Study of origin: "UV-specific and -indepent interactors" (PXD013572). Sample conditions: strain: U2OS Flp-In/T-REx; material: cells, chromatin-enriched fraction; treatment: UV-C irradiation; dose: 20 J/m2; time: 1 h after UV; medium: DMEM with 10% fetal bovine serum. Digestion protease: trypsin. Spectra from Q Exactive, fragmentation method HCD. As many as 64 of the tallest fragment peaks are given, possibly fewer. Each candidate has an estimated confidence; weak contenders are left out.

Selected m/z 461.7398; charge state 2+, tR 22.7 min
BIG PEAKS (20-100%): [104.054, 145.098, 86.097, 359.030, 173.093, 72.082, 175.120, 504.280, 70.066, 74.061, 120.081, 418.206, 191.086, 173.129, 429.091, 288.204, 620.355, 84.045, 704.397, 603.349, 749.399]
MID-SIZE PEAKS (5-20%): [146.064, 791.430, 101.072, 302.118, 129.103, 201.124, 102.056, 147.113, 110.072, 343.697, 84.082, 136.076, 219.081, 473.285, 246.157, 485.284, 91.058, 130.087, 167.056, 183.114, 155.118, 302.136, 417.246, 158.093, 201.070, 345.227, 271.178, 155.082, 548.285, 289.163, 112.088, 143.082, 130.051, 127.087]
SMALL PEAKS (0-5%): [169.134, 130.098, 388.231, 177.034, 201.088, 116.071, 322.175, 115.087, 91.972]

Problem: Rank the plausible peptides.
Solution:
1. MSTVSELR (99%)

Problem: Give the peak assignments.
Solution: y1 175.120; y2 288.204; y3 417.246; y4 504.280; y5 603.349; y6 704.397; y7 791.430; b2 219.081; y1-NH3 158.093; y2-NH3 271.178; y6-H2O^2+ 343.697; b2-H2O 201.070; b3-H2O 302.118; a2 191.086; imm V 72.082; imm T 74.061; imm E-H2O 84.045; imm L/I 86.097; imm E 102.056; imm M 104.054; imm R-NH3 112.088

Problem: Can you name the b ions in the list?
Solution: b2.

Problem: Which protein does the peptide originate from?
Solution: Kinesin-like protein KIF2C (KIF2C, Q99661), residues 114 to 121.

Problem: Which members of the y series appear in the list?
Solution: y1, y2, y3, y4, y5, y6 and y7.